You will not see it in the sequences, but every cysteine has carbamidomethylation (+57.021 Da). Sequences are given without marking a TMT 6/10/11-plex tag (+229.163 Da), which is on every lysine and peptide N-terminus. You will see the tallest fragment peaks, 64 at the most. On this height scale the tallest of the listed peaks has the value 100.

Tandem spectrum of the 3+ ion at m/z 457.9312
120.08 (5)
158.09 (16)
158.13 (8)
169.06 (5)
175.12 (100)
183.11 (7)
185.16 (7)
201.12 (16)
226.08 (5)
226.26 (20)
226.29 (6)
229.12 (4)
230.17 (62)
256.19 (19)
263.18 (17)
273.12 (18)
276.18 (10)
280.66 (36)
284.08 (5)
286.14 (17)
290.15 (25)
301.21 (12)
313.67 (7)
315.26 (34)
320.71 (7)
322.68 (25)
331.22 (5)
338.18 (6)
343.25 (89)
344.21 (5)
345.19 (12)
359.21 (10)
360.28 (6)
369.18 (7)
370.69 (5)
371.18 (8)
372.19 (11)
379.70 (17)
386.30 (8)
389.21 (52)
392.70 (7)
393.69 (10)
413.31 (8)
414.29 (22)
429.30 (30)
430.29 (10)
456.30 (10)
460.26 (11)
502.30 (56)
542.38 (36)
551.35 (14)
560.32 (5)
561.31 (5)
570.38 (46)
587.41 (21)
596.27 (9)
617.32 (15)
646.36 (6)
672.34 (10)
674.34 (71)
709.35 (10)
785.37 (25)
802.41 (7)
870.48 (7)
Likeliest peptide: INLQGDIVDR
Probability correct: 99%
Modifications: only the fixed ones
Chemical formula: C56[13C]4H103N16[15N]O19
Calculated mass: 1370.7721 Da
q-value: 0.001
From protein: Alpha-adducin (ADD1, P35611)
Protein positions: 200-209
Measured neutral mass: 1370.772 Da
Peaks accounted for:
175.12 → y1
290.15 → y2
389.21 → y3
502.30 → y4
617.32 → y5
674.34 → y6
802.41 → y7
343.25 → b1
570.38 → b3
870.48 → b6
158.09 → y1-NH3
273.12 → y2-NH3
372.19 → y3-NH3
785.37 → y7-NH3
392.70 → y7-H2O(2+)
315.26 → a1
429.30 → a2
542.38 → a3
201.12 → internal-DI-CO
229.12 → internal-DI
286.14 → internal-GDI
230.17 → tag ion

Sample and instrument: This one is from Homo sapiens. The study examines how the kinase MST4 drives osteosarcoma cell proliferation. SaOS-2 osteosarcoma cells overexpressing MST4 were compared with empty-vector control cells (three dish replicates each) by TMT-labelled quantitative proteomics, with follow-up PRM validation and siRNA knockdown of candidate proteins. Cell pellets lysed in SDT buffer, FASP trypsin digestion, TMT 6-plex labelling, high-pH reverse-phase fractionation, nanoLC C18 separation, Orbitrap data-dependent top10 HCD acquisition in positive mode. Recorded for this sample: strain: SaOS-2; material: osteosarcoma cells; tmt mix: MST4 overexpression and empty vector control, three replicates each. The proteins were cleaved with trypsin. The measurements used Orbitrap Fusion as the mass spectrometer and HCD for fragmentation.